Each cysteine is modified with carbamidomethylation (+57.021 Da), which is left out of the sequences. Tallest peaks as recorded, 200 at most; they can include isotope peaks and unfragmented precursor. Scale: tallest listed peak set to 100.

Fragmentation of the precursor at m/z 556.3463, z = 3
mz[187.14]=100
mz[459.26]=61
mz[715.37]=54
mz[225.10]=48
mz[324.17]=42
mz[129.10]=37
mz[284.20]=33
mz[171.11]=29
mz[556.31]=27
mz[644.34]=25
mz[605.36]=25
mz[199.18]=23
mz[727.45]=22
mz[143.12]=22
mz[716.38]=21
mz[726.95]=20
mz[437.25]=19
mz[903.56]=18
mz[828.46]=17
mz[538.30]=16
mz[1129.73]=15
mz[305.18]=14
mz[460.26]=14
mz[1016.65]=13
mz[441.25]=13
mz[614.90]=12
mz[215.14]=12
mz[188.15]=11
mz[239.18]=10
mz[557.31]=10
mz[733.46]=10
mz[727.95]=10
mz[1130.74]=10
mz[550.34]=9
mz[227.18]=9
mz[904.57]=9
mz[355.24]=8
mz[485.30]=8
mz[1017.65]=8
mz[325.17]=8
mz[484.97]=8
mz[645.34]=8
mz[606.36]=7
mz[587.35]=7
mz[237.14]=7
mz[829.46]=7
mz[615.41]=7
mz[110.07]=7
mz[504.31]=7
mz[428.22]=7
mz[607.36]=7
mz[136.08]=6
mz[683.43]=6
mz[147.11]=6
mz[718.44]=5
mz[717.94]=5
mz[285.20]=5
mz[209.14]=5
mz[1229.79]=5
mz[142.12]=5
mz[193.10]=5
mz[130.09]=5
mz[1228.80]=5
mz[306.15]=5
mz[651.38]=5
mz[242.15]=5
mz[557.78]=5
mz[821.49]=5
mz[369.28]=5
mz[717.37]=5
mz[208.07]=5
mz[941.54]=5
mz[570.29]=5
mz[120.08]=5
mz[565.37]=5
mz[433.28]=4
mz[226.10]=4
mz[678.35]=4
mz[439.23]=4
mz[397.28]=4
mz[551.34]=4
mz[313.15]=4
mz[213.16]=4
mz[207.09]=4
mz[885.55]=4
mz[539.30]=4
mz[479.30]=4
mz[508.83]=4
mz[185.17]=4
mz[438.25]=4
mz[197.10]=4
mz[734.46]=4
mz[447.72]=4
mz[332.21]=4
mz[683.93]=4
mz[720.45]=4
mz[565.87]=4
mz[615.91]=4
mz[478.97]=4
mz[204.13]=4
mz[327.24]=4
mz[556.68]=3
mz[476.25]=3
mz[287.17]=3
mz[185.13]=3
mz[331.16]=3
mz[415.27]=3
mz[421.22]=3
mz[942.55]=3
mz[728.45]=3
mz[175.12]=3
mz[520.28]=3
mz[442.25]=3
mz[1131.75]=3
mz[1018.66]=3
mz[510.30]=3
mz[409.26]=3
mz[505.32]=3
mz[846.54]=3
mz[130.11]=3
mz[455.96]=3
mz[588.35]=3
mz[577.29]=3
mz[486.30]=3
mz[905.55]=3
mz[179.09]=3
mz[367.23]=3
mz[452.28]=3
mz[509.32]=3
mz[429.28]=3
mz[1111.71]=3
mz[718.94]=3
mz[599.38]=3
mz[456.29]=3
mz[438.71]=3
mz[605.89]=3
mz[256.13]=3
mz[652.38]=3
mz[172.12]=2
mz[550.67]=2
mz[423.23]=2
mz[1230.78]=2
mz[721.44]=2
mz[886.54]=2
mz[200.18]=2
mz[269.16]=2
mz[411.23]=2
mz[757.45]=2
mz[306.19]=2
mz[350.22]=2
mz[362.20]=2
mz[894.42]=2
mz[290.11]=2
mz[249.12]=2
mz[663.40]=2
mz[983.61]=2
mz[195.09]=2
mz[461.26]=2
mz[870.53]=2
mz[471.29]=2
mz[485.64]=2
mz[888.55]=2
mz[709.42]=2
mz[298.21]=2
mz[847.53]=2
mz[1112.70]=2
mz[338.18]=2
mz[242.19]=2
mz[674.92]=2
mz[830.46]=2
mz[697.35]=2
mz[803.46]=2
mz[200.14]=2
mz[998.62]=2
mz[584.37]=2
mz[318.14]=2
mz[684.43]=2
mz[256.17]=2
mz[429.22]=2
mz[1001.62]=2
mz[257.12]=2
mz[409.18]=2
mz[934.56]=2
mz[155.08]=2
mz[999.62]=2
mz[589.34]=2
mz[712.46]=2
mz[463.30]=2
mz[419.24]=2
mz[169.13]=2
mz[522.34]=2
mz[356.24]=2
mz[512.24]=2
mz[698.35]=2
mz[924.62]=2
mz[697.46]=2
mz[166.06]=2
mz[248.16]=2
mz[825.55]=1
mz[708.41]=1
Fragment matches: 187.14 a_2, 324.17 internal SHV, 129.10 y_1-H2O, 284.20 internal IIG, 605.36 y_6, 727.45 y_14^2 13C, 726.95 y_14^2, 437.25 internal ISHV, 903.56 y_9, 538.30 b_5, 1129.73 y_11, 305.18 y_3, 1016.65 y_10, 614.90 y_12^2, 215.14 b_2, 188.15 a_2 13C, 733.46 y_7, 727.95 y_14^2 13C2, 1130.74 y_11 13C, 550.34 prec-H2O^3, 904.57 y_9 13C, 485.30 y_14^3 13C, 1017.65 y_10 13C, 325.17 internal SHV 13C, 484.97 y_14^3, 606.36 y_6 13C, 587.35 y_6-H2O, 615.41 y_12^2 13C, 110.07 Imm-H, 504.31 y_5, 683.43 y_13^2, 147.11 y_1, 718.44 y_14-H2O^2 13C, 717.94 y_14-H2O^2, 285.20 internal IIG 13C, 130.09 y_1-NH3, 1228.80 y_12, 306.15 internal SHV-H2O, 651.38 b_6, 821.49 b_8, 565.37 y_11^2, 433.28 y_4, 439.23 b_4, 397.28 internal IIGL, 885.55 y_9-H2O, 539.30 b_5 13C, 508.83 y_10^2, 438.25 internal ISHV 13C, 734.46 y_7 13C, 683.93 y_13^2 13C, 565.87 y_11^2 13C, 615.91 y_12^2 13C2, 287.17 y_3-H2O, 415.27 y_4-H2O, 421.22 b_4-H2O, 728.45 y_14^2 13C3, 520.28 b_5-H2O, 1131.75 y_11 13C2, 1018.66 y_10 13C2, 510.30 a_5, 505.32 y_5 13C, 846.54 y_8, 130.11 y_1-H2O 13C, 455.96 y_13^3, 367.23 y_7^2, 452.28 y_9^2, 509.32 y_10^2 13C, 429.28 internal KTAK, 718.94 y_14-H2O^2 13C2, 456.29 y_13^3 13C, 605.89 y_12-H2O^2, 550.67 prec-H2O^3 13C, 886.54 y_9-NH3, 411.23 a_4, 306.19 y_3 13C, 350.22 internal HVI, 485.64 y_14^3 13C2, 338.18 internal ISH, 674.92 y_13-NH3^2, 463.30 internal HVII, 248.16 y_2
Leading candidate: TISHVIIGLKTAKGTK
Certainty: almost certain
Elemental formula: C75H135N21O21
Calculated mass: 1666.0141 Da
Explained intensity: 50%
Bond coverage: 14 of 15
Protein: RuvB-like 1 (RUVBL1, Q9Y265)
Location: 153-168
Protein's organism: Homo sapiens
Measured neutral mass: 1666.017 Da
Order taken from the database: T1-I2

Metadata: The sample comes from Homo sapiens. Proteins were cut into peptides with trypsin. Dissociation method: HCD.